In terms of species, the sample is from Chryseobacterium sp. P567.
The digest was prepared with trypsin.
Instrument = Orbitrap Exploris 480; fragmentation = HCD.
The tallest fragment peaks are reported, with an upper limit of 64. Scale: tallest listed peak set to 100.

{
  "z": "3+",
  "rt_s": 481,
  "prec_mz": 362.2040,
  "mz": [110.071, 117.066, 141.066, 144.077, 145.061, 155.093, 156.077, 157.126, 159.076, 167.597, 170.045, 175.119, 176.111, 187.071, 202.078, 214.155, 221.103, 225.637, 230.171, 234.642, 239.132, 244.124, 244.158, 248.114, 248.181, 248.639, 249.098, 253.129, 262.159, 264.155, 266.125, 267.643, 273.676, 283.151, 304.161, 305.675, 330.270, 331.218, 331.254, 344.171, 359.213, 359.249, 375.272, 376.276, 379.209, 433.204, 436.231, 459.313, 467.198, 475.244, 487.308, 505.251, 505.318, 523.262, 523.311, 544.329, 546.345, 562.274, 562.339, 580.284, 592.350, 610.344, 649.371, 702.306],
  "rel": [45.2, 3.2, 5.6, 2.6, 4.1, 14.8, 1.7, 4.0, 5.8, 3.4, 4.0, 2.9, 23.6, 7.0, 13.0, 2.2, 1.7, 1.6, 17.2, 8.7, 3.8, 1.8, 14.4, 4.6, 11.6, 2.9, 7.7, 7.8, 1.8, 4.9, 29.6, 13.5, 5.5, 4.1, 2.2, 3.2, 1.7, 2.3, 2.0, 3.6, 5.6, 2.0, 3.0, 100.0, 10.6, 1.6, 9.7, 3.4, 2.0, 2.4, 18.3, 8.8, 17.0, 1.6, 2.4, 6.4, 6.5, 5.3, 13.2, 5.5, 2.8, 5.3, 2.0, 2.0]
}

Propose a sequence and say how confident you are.
HQIGSGEK(+229.16)
Confidence: 0.99
Not ruled out: none in contention

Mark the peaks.
110.071: Imm-H
117.066: internal GS-CO
145.061: internal GS
159.076: internal GE-CO
187.071: internal GE
230.171: cleaved tag
244.158: y(2)-H2O++
248.114: b(2)-H2O+
249.098: b(2)-NH3+
253.129: b(5)-H2O++
266.125: b(2)+
359.249: y(1)-NH3+
376.276: y(1)+
379.209: b(3)+
436.231: b(4)+
487.308: y(2)-H2O+
505.251: b(5)-H2O+
505.318: y(2)+
523.262: b(5)+
544.329: y(3)-H2O+
562.274: b(6)-H2O+
562.339: y(3)+
580.284: b(6)+
649.371: y(4)+

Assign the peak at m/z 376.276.
m/z 376.276 is identified as y(1)+, representing the last residue (K), charge 1+.